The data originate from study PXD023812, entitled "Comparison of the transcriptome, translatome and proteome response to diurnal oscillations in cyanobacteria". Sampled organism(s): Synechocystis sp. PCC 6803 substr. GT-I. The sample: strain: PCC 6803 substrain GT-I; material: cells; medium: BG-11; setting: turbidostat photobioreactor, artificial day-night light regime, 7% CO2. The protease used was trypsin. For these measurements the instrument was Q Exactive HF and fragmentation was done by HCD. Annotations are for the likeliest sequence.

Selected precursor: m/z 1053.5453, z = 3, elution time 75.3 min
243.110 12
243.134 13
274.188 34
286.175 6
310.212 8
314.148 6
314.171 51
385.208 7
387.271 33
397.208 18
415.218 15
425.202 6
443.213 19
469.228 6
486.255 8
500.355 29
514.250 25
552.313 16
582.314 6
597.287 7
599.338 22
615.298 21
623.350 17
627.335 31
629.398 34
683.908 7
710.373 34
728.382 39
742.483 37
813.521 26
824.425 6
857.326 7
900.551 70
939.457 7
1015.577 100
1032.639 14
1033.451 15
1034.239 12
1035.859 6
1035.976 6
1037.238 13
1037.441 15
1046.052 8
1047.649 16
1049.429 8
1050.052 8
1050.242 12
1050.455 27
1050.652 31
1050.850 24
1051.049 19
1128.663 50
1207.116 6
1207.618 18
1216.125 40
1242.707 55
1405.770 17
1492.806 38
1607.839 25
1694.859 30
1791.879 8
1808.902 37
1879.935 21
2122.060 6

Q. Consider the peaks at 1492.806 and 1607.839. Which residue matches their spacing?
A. Between the peaks lies a gap of 115.033, matching aspartate (D), for which the residue mass is 115.027.

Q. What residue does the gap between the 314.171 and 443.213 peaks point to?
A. Observed 129.042, residue mass 129.043, matched to glutamate (E).

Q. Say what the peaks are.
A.
| m/z | ion |
|---|---|
| 243.11 | internal NQ |
| 243.13 | internal EL |
| 274.19 | y2 |
| 286.18 | a3 |
| 310.21 | internal PIV |
| 314.15 | internal NQA |
| 314.17 | b3 |
| 387.27 | y3 |
| 415.22 | a4 |
| 425.20 | b4-18 |
| 443.21 | b4 |
| 486.26 | a5 |
| 500.36 | y4 |
| 514.25 | b5 |
| 552.31 | internal PIVNQ |
| 599.34 | a6 |
| 623.35 | internal PIVNQA |
| 627.34 | b6 |
| 629.40 | y5 |
| 710.37 | b7-18 |
| 728.38 | b7 |
| 742.48 | y6 |
| 813.52 | y7 |
| 900.55 | y8 |
| 1015.58 | y9 |
| 1128.66 | y10 |
| 1207.12 | y22-18^2 |
| 1207.62 | y22-17^2 |
| 1216.13 | y22^2 |
| 1242.71 | y11 |
| 1405.77 | y12 |
| 1492.81 | y13 |
| 1607.84 | y14 |
| 1694.86 | y15 |
| 1791.88 | y16-17 |
| 1808.90 | y16 |
| 1879.94 | y17 |

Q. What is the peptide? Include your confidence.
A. {"AELEALTPIVNQANSDSYNLDSALELLVR": "confident"}

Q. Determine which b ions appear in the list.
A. b3, b4, b5, b6 and b7.